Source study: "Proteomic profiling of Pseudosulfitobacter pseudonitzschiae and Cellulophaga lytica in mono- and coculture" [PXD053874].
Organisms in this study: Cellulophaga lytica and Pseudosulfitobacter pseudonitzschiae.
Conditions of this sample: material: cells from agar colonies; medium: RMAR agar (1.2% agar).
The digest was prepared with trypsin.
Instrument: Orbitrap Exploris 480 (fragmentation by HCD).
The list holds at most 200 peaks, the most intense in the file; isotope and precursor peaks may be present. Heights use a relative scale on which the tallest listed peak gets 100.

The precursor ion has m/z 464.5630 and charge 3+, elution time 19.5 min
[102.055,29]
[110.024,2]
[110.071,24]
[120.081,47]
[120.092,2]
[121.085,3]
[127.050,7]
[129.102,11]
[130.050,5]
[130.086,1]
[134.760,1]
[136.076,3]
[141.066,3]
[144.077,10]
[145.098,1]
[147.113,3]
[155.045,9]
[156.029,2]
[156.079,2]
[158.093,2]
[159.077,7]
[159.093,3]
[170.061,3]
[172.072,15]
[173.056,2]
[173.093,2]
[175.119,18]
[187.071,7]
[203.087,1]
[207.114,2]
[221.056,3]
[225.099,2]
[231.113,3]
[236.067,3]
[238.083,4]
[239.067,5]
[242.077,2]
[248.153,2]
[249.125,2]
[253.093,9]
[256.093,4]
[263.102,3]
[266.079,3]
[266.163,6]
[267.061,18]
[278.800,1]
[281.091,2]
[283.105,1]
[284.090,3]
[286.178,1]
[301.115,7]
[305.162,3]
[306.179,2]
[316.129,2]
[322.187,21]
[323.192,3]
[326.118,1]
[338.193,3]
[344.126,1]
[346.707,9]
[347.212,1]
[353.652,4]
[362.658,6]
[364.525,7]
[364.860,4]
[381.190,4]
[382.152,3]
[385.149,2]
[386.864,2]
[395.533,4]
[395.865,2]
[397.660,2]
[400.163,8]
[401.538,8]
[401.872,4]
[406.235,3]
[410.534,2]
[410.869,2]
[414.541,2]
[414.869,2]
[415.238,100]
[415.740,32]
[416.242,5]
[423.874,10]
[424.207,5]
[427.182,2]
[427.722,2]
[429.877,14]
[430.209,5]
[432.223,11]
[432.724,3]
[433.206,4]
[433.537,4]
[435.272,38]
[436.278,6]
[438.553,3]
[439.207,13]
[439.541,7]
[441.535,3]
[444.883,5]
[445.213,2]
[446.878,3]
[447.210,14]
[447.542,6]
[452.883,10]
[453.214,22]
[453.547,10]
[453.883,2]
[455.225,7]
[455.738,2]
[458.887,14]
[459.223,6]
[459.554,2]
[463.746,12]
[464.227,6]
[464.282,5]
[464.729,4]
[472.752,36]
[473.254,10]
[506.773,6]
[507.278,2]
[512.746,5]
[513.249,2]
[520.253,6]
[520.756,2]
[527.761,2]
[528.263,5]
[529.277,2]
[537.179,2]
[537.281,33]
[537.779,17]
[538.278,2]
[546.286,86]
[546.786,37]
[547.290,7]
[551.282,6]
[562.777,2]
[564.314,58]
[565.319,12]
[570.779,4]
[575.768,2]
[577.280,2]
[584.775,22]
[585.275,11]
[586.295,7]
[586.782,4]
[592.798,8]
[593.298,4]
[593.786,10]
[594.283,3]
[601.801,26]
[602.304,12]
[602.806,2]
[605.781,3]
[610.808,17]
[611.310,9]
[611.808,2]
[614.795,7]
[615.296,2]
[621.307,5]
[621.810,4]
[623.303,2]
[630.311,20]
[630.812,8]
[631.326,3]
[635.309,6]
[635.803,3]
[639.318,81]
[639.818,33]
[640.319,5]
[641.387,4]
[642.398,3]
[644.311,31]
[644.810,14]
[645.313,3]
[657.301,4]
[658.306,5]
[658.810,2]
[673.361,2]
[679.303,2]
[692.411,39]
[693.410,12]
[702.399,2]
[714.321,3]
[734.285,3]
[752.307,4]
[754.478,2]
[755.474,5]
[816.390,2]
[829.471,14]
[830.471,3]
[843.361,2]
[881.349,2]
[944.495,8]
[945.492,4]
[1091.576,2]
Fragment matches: y1 175.12, y2 322.19, y3 435.27, y4 564.31, y5 692.41, y5++ 346.71, y6 829.47, y6++ 415.24, y7 944.50, y7++ 472.75, y8++ 546.29, y8+++ 364.53, y9++ 610.81, y10++ 639.32, b2 172.07, b3 301.12, y1-NH3 158.09, y2-NH3 305.16, y5-NH3++ 338.19, y6-H2O++ 406.24, y8-H2O++ 537.28, y9-H2O++ 601.80, y10-H2O++ 630.31, b2-NH3 155.05, b3-H2O 283.11, b3-NH3 284.09, a2 144.08, parent-NH3+++ 458.89, int(GE-CO) 159.08, int(GE) 187.07, int(DH-CO) 225.10, int(DH) 253.09, int(FD) 263.10, int(HK) 266.16, int(DHK) 381.19, int(FDH) 400.16, Imm-E 102.06, Imm-H 110.07, Imm-F 120.08, Imm-F iso1 121.09, y2 iso1 323.19, y5++ iso1 347.21, y8+++ iso1 364.86, y6++ iso1 415.74, y6++ iso2 416.24, y3 iso1 436.28, parent-NH3+++ iso1 459.22, parent-NH3+++ iso2 459.55, y7++ iso1 473.25, y8-H2O++ iso1 537.78, y8-H2O++ iso2 538.28, y8++ iso1 546.79, y8++ iso2 547.29, y4 iso1 565.32, y9-H2O++ iso1 602.30, y9-H2O++ iso2 602.81, y9++ iso1 611.31, y9++ iso2 611.81, y10-H2O++ iso1 630.81, y10++ iso1 639.82, y10++ iso2 640.32, y5 iso1 693.41, y6 iso1 830.47, y7 iso1 945.49
Hits:
1. NGEFDHKELFR: 99%
Calculated mass: 1390.6630 Da | Mass error: +3.0 ppm | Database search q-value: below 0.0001 | Observed mass: 1390.667 Da | Order taken from the database: none